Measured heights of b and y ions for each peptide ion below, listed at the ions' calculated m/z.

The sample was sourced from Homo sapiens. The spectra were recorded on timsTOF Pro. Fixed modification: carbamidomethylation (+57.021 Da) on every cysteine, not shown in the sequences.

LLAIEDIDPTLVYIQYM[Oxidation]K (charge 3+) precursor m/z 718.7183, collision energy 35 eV
	mz:227.175 ab:974 (b2)
	mz:294.148 ab:413 (y2)
	mz:298.213 ab:859 (b3)
	mz:411.297 ab:669 (b4)
	mz:431.212 ab:388 (y6++)
	mz:457.212 ab:776 (y3)
	mz:540.339 ab:380 (b5)
	mz:585.270 ab:999 (y4)
	mz:636.339 ab:520 (y10++)
	mz:655.366 ab:949 (b6)
	mz:693.852 ab:586 (y11++)
	mz:698.354 ab:875 (y5)
	mz:768.450 ab:495 (b7)
	mz:861.417 ab:619 (y6)
	mz:883.477 ab:578 (b8)
	mz:960.486 ab:660 (y7)
	mz:1073.570 ab:446 (y8)
	mz:1081.578 ab:239 (b10)
	mz:1174.618 ab:91 (y9)
	mz:1194.662 ab:396 (b11)
	mz:1271.670 ab:363 (y10)
	mz:1293.730 ab:297 (b12)

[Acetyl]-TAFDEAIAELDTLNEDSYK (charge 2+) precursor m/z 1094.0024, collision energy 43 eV
	mz:310.176 ab:366 (y2)
	mz:397.208 ab:411 (y3)
	mz:477.198 ab:176 (b4)
	mz:512.235 ab:196 (y4)
	mz:606.241 ab:536 (b5)
	mz:641.278 ab:372 (y5)
	mz:677.278 ab:810 (b6)
	mz:755.321 ab:340 (y6)
	mz:790.362 ab:797 (b7)
	mz:861.399 ab:999 (b8)
	mz:868.405 ab:366 (y7)
	mz:969.452 ab:222 (y8)
	mz:990.441 ab:568 (b9)
	mz:1084.479 ab:385 (y9)
	mz:1103.526 ab:366 (b10)
	mz:1197.563 ab:379 (y10)
	mz:1326.606 ab:65 (y11)
	mz:1397.643 ab:163 (y12)
	mz:1510.727 ab:98 (y13)

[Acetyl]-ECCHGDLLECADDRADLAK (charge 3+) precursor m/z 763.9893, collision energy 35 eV
	mz:218.150 ab:874 (y2)
	mz:331.234 ab:250 (y3)
	mz:337.203 ab:999 (y6++)
	mz:394.717 ab:705 (y7++)
	mz:401.118 ab:758 (b6++)
	mz:452.230 ab:384 (y8++)
	mz:457.660 ab:500 (b7++)
	mz:492.122 ab:330 (b3)
	mz:517.298 ab:384 (y5)
	mz:567.764 ab:446 (y10++)
	mz:629.181 ab:669 (b4)
	mz:632.285 ab:803 (y11++)
	mz:686.202 ab:89 (b5)
	mz:688.827 ab:490 (y12++)
	mz:788.426 ab:687 (y7)
	mz:801.229 ab:526 (b6)
	mz:802.883 ab:937 (y14++)
	mz:831.394 ab:571 (y15++)
	mz:899.923 ab:464 (y16++)
	mz:903.453 ab:241 (y8)
	mz:914.313 ab:277 (b7)
	mz:974.490 ab:107 (y9)
	mz:979.938 ab:490 (y17++)
	mz:980.367 ab:500 (b16++)
	mz:1027.397 ab:678 (b8)
	mz:1036.909 ab:473 (b17++)
	mz:1059.954 ab:401 (y18++)
	mz:1072.427 ab:856 (b18++)
	mz:1134.521 ab:241 (y10)
	mz:1156.440 ab:366 (b9)

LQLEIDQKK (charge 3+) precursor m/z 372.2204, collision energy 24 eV
	mz:242.150 ab:548 (b2)
	mz:259.650 ab:935 (y4++)
	mz:275.208 ab:524 (y2)
	mz:355.234 ab:685 (b3)
	mz:403.266 ab:596 (y3)
	mz:437.256 ab:556 (y7++)
	mz:484.277 ab:669 (b4)
	mz:484.774 ab:338 (b8++)
	mz:501.285 ab:379 (y8++)
	mz:518.293 ab:999 (y4)
	mz:631.377 ab:919 (y5)
	mz:760.420 ab:338 (y6)
	mz:873.504 ab:218 (y7)

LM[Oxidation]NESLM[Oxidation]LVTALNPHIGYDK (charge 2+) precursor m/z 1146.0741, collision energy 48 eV
	mz:261.127 ab:807 (b2)
	mz:375.170 ab:212 (b3)
	mz:425.203 ab:838 (y3)
	mz:482.225 ab:565 (y4)
	mz:504.212 ab:757 (b4)
	mz:591.244 ab:575 (b5)
	mz:595.309 ab:596 (y5)
	mz:704.328 ab:474 (b6)
	mz:732.367 ab:494 (y6)
	mz:829.420 ab:434 (y7)
	mz:851.364 ab:394 (b7)
	mz:943.463 ab:807 (y8)
	mz:1056.547 ab:434 (y9)
	mz:1063.516 ab:242 (b9)
	mz:1127.584 ab:293 (y10)
	mz:1164.564 ab:353 (b10)
	mz:1228.632 ab:999 (y11)
	mz:1235.601 ab:242 (b11)
	mz:1327.700 ab:111 (y12)
	mz:1348.685 ab:585 (b12)
	mz:1696.840 ab:394 (b15)

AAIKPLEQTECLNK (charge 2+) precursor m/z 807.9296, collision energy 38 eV
	mz:256.166 ab:706 (b3)
	mz:261.156 ab:652 (y2)
	mz:374.240 ab:304 (y3)
	mz:384.261 ab:825 (b4)
	mz:481.313 ab:673 (b5)
	mz:534.270 ab:793 (y4)
	mz:594.397 ab:999 (b6)
	mz:663.313 ab:478 (y5)
	mz:723.440 ab:586 (b7)
	mz:764.361 ab:717 (y6)
	mz:851.499 ab:391 (b8)
	mz:892.419 ab:500 (y7)
	mz:952.546 ab:684 (b9)
	mz:1021.462 ab:521 (y8)
	mz:1134.546 ab:250 (y9)
	mz:1231.599 ab:554 (y10)
	mz:1241.620 ab:337 (b11)
	mz:1359.694 ab:250 (y11)

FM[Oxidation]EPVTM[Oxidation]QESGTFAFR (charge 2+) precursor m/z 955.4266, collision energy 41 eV
	mz:295.111 ab:999 (b2)
	mz:322.187 ab:519 (y2)
	mz:393.224 ab:503 (y3)
	mz:424.154 ab:923 (b3)
	mz:521.206 ab:488 (b4)
	mz:540.293 ab:808 (y4)
	mz:620.275 ab:534 (b5)
	mz:641.341 ab:717 (y5)
	mz:698.362 ab:564 (y6)
	mz:721.323 ab:229 (b6)
	mz:785.394 ab:229 (y7)
	mz:868.358 ab:381 (b7)
	mz:914.437 ab:328 (y8)
	mz:996.417 ab:374 (b8)
	mz:1042.495 ab:290 (y9)
	mz:1125.459 ab:595 (b9)
	mz:1189.531 ab:236 (y10)
	mz:1212.491 ab:397 (b10)
	mz:1290.578 ab:397 (y11)
	mz:1370.560 ab:328 (b12)
	mz:1486.699 ab:160 (y13)
	mz:1615.742 ab:259 (y14)

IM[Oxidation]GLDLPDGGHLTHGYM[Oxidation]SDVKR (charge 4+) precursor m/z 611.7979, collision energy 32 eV
	mz:261.127 ab:143 (b2)
	mz:303.214 ab:500 (y2)
	mz:318.148 ab:271 (b3)
	mz:402.282 ab:642 (y3)
	mz:431.232 ab:528 (b4)
	mz:517.309 ab:214 (y4)
	mz:546.259 ab:492 (b5)
	mz:604.341 ab:257 (y5)
	mz:605.288 ab:378 (y10++)
	mz:659.343 ab:457 (b6)
	mz:751.377 ab:450 (y6)
	mz:844.894 ab:371 (y15++)
	mz:893.420 ab:999 (y16++)
	mz:971.461 ab:228 (y8)
	mz:1007.476 ab:371 (y18++)

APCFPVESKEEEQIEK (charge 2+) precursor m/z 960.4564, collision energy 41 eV
	mz:276.155 ab:819 (y2)
	mz:329.128 ab:721 (b3)
	mz:476.196 ab:999 (b4)
	mz:517.298 ab:763 (y4)
	mz:646.341 ab:805 (y5)
	mz:672.317 ab:958 (b6)
	mz:775.383 ab:971 (y6)
	mz:801.360 ab:819 (b7)
	mz:888.392 ab:611 (b8)
	mz:904.426 ab:791 (y7)
	mz:1145.530 ab:305 (b10)
	mz:1248.595 ab:153 (y10)
	mz:1444.717 ab:736 (y12)

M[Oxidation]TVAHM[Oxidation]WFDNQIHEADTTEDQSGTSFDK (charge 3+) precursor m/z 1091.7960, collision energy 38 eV
	mz:249.090 ab:904 (b2)
	mz:409.208 ab:932 (y3)
	mz:556.255 ab:135 (b5)
	mz:633.258 ab:878 (b10++)
	mz:741.341 ab:932 (y7)
	mz:869.400 ab:310 (y8)
	mz:886.880 ab:999 (b14++)
	mz:922.398 ab:351 (b15++)
	mz:940.911 ab:985 (y17++)
	mz:1061.962 ab:594 (y19++)
	mz:1080.959 ab:446 (b18++)
	mz:1151.465 ab:364 (b9)
	mz:1286.049 ab:972 (y22++)
	mz:1315.565 ab:162 (y12)

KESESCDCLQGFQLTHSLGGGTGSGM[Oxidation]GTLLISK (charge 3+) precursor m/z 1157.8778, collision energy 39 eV
	mz:347.229 ab:613 (y3)
	mz:460.313 ab:636 (y4)
	mz:474.219 ab:647 (b4)
	mz:561.251 ab:783 (b5)
	mz:573.397 ab:272 (y5)
	mz:731.466 ab:601 (y7)
	mz:844.935 ab:465 (y18++)
	mz:895.459 ab:284 (y19++)
	mz:960.914 ab:681 (b16++)
	mz:996.340 ab:931 (b8)
	mz:1004.430 ab:624 (b17++)
	mz:1016.031 ab:465 (y21++)
	mz:1060.972 ab:352 (b18++)
	mz:1089.483 ab:488 (b19++)
	mz:1117.994 ab:999 (b20++)
	mz:1118.076 ab:726 (y23++)
	mz:1146.505 ab:284 (b21++)
	mz:1269.055 ab:352 (b24++)
	mz:1294.667 ab:420 (y14)
	mz:1318.662 ab:307 (y26++)
	mz:1351.689 ab:136 (y15)
	mz:1371.084 ab:454 (b26++)
	mz:1399.594 ab:738 (b27++)
	mz:1506.660 ab:545 (b29++)

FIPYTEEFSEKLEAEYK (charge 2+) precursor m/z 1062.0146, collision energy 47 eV
	mz:310.176 ab:189 (y2)
	mz:510.256 ab:999 (y4)
	mz:751.366 ab:659 (b6)
	mz:880.477 ab:980 (y7)
	mz:1501.706 ab:415 (y12)
	mz:1684.810 ab:396 (b14)

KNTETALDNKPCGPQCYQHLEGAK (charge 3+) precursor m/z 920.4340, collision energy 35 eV
	mz:275.171 ab:461 (y3)
	mz:344.193 ab:527 (b3)
	mz:473.235 ab:604 (b4)
	mz:473.243 ab:110 (y8++)
	mz:517.298 ab:252 (y5)
	mz:553.258 ab:933 (y9++)
	mz:558.288 ab:637 (b10++)
	mz:574.283 ab:461 (b5)
	mz:645.320 ab:714 (b6)
	mz:654.357 ab:274 (y6)
	mz:665.814 ab:900 (y11++)
	mz:694.325 ab:856 (y12++)
	mz:758.404 ab:560 (b7)
	mz:822.867 ab:373 (y14++)
	mz:873.431 ab:307 (b8)
	mz:945.479 ab:768 (y8)
	mz:1057.991 ab:736 (y18++)
	mz:1115.569 ab:252 (b10)
	mz:1144.033 ab:483 (y20++)
	mz:1178.544 ab:999 (b20++)
	mz:1208.555 ab:340 (y21++)
	mz:1212.622 ab:461 (b11)
	mz:1243.065 ab:527 (b21++)
	mz:1259.078 ab:680 (y22++)
	mz:1316.100 ab:571 (y23++)